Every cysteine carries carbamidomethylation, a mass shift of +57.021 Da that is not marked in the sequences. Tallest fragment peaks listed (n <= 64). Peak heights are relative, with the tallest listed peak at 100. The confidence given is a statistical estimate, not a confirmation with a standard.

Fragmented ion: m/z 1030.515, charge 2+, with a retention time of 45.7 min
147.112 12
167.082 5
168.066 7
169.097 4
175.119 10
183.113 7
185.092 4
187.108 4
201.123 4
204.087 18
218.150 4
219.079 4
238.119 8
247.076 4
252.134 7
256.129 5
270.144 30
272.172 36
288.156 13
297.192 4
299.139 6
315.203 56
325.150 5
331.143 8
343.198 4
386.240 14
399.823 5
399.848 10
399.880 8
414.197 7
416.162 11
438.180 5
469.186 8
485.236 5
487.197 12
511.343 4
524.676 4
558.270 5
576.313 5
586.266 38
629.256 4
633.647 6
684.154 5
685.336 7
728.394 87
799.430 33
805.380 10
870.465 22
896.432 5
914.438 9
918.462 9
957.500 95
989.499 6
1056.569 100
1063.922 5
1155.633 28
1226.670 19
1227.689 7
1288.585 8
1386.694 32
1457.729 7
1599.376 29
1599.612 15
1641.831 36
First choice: LSSMPSACAVVSAAPSSAAPAK, 99%
Elemental formula: C86H146N24O30S2 | Theoretical neutral mass: 2059.0078 Da | Explained intensity: 72% | Bonds covered: 16 of 21 | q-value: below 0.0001 | Protein match: Large ribosomal subunit protein P2 (G4VFI4) | Location: 62-83 | Species: Schistosoma mansoni | Order not fixed by the main ion series: L1-S2, P5-S6, P15-A18
Peak identities:
147.112 y_1
167.082 int PS-H2O
169.097 int AP
183.113 b_2-H2O
185.092 int PS
187.108 int VS
201.123 b_2
218.150 y_2
219.079 int SM
238.119 int PSA-H2O
256.129 int PSA
270.144 b_3-H2O
288.156 b_3
297.192 y_3-H2O
315.203 y_3
331.143 int CAV
386.240 y_4
414.197 int PSSAA
416.162 int PSAC
487.197 int PSACA
586.266 int PSACAV
685.336 y_15-NH3++
728.394 y_8
799.430 y_9
870.465 y_10
957.500 y_11
1056.569 y_12
1155.633 y_13
1226.670 y_14
1386.694 y_15
1457.729 y_16
1641.831 y_18

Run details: Taxon: Schistosoma mansoni. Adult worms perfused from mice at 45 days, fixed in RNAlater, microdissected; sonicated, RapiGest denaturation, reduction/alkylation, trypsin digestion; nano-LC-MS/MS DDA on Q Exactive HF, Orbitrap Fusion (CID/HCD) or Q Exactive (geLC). Experimental condition: material: esophageal fragment; time: adult, 45 days after mouse infection. Cleaved with trypsin.